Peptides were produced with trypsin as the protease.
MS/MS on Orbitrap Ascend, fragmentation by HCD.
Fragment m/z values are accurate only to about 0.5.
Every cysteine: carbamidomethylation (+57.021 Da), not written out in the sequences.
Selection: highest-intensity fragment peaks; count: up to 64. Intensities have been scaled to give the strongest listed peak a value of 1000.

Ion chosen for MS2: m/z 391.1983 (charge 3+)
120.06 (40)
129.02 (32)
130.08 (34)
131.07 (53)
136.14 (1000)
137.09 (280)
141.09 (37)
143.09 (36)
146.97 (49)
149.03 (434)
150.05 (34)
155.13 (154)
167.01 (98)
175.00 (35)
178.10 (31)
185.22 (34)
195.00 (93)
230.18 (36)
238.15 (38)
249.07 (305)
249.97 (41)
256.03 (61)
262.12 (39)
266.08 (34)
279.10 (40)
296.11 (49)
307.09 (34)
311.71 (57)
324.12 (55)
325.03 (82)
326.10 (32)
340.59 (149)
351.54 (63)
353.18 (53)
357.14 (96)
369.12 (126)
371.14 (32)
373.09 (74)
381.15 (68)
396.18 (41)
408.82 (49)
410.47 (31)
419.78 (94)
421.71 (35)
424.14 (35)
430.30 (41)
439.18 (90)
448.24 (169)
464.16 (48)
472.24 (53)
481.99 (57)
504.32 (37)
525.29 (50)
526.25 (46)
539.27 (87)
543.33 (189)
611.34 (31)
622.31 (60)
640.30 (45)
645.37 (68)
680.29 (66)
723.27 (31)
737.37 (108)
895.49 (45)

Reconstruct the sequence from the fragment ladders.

From precursor m/z 391.1983 and charge 3+, the neutral mass comes to 1170.573 Da.

y ions, from the C-terminus, starting at water plus a proton (19.018):
y(n) 155.13: +136.11 = a gap that this step does not resolve
y(n) 357.14: +202.01 = possibly A + M, or D + S, or T + T (order not shown)
y(n) 472.24: +115.10 = D
y(n) 543.33: +71.09 = A
y(n) 680.29: +136.96 = H
y(n) 737.37: +57.08 = G
y(n) 895.49: +158.12 = possibly A + S, or G + T (order not shown)
Subtract the last y ion from the whole peptide (MH+): 276.09 = possibly E + F, or E + M(+15.99), or L/I + Y (order not shown)

Together the steps give <gap 276.09><gap 158.12>GHAD<gap 202.01><gap 136.11>, with each open stretch written as its mass.

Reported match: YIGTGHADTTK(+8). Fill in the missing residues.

YI accounts for the 276.09 gap (calc. 276.147).
GT accounts for the 158.12 gap (calc. 158.069).
TT accounts for the 202.01 gap (calc. 202.095).
K(+8) accounts for the 136.11 gap (calc. 136.109).
Whole peptide: calculated 1170.576 Da, measured 1170.573.

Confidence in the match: 99%
Ion assignments:
m/z 155.13: y1
m/z 357.14: y3
m/z 472.24: y4
m/z 543.33: y5
m/z 680.29: y6
m/z 340.59: y6(2+)
m/z 737.37: y7
m/z 369.12: y7(2+)
m/z 419.78: y8(2+)
m/z 895.49: y9
m/z 448.24: y9(2+)
m/z 525.29: y5-18
m/z 439.18: y9-18(2+)
m/z 249.07: a2
m/z 136.14: imm. Y